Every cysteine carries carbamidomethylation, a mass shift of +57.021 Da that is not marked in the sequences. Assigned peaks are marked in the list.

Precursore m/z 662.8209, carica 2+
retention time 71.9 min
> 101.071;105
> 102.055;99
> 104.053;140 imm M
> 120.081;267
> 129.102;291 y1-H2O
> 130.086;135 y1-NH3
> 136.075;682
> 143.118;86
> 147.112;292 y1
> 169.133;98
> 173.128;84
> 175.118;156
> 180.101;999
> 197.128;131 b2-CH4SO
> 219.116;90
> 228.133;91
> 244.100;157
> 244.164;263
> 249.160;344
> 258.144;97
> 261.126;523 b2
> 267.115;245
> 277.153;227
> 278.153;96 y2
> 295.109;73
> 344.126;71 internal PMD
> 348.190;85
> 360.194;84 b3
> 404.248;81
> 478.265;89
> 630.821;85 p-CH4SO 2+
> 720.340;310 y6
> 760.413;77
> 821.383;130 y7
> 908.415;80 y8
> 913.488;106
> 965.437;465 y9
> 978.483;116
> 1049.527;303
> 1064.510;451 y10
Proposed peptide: LM(ox)VGSTPMDVMK, 99%
Mods: oxidation on M2
Elemental formula: C55H97N13O18S3
Monoisotopic mass: 1323.6237 Da
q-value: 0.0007
Order not fixed by the main ion series: L1-M2, P7-V10
Apparently also in the isolation window: YLASMEGAVLSGK [z=2] - b2 277.153, b3 348.190, y4 404.248, y8 760.413, y10 978.483, y11 1049.527

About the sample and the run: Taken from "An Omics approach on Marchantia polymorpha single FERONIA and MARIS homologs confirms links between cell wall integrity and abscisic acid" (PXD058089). Origin (species): Marchantia polymorpha. Sample details: run type: fraction series; material: thallus with rhizoids; pooled conditions: Tak-1, Tak-2, Mpfer-1, Mpmri-1; extract: strong cation exchange fractionation; fraction: SCX fraction 5. Digestion was done with trypsin. The measurements used Q Exactive Plus as the mass spectrometer and HCD for fragmentation.